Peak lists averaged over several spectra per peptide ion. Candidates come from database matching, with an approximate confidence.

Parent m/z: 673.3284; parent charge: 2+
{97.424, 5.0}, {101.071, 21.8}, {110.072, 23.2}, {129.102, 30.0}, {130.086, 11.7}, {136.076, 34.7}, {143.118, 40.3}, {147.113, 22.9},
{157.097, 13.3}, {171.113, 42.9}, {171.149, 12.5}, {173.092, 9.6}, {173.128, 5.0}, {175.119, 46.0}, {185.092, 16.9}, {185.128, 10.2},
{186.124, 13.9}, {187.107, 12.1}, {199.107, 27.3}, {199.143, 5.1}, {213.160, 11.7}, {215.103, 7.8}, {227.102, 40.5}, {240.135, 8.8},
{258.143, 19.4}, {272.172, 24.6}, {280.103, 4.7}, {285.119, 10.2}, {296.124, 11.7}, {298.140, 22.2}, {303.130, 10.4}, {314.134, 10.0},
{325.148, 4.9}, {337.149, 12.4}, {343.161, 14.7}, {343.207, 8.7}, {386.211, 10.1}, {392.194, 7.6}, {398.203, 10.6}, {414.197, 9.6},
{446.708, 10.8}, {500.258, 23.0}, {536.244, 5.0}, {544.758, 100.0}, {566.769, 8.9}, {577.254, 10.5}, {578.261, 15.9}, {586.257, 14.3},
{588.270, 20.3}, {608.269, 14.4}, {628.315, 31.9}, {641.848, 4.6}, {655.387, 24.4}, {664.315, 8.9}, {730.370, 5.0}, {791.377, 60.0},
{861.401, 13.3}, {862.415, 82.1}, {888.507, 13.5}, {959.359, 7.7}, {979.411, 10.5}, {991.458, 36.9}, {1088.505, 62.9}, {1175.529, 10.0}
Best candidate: GLSPEAYQNNPR - near certain
Elemental formula: C57H88N18O20
Monoisotopic mass: 1344.6422 Da
Share of listed intensity explained: 66%
Cleavages seen: 10 of 11
Annotated peaks:
  101.071 immonium Q
  136.076 immonium Y
  143.118 a2
  157.097 internal SP-CO
  171.113 b2
  175.119 y1
  185.092 internal SP
  199.107 internal PE-CO
  227.102 internal PE
  240.135 b3-H2O
  258.143 b3
  272.172 y2
  296.124 internal SPE-H2O
  298.140 internal PEA
  314.134 internal SPE
  386.211 y3
  500.258 y4
  536.244 y9-NH3++
  544.758 y9++
  588.270 y10++
  628.315 y5
  664.315 prec-H2O++
  791.377 y6
  862.415 y7
  991.458 y8
  1088.505 y9
  1175.529 y10

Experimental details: The biological source of the sample is Escherichia coli. The fragments were produced by HCD.